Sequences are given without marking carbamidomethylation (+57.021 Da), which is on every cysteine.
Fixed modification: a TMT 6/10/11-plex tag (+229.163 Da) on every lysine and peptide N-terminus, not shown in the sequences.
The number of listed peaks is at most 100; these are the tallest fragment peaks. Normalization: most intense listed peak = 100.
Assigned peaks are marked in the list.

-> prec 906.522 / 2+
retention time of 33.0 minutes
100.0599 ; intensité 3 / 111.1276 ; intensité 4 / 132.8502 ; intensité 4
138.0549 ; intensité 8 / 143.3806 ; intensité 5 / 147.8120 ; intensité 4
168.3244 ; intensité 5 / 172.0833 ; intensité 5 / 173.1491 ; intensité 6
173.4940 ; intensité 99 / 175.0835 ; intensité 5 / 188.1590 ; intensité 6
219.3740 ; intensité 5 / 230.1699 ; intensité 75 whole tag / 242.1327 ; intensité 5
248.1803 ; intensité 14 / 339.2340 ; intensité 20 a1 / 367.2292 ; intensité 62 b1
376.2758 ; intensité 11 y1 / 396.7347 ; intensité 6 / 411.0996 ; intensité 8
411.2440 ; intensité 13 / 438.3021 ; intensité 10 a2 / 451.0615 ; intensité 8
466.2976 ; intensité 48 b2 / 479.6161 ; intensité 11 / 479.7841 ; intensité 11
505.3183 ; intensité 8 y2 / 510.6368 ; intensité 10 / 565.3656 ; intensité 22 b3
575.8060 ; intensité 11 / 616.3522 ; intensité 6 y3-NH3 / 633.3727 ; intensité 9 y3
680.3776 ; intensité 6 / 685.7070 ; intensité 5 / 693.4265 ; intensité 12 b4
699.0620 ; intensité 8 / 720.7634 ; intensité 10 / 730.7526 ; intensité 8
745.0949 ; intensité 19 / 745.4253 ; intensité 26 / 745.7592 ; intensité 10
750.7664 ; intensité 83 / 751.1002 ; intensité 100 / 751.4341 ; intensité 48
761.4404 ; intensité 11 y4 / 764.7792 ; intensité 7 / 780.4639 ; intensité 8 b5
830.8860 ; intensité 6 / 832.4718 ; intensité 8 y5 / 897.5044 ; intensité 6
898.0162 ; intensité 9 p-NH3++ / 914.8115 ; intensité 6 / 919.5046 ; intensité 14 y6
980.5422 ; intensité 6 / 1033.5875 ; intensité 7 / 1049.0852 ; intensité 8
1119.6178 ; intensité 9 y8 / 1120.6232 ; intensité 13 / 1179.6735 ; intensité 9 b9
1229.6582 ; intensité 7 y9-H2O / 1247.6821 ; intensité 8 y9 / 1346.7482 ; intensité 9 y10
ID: HVVQSISAQQEK
P(correct): 99%
Could also be: nothing close
Modifications: only the fixed ones | Matched intensity: 37% | Cleavages seen: 11 of 11 | Order not shown by the fragments: none

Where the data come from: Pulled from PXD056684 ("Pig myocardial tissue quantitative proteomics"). This one is from Sus scrofa domesticus. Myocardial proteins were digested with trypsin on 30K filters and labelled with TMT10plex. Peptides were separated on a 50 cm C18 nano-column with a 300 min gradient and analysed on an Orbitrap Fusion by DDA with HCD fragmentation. Experimental condition: strain: Large White; material: myocardial tissue. For digestion, trypsin was used. The measurements used Orbitrap Fusion as the mass spectrometer and HCD for fragmentation.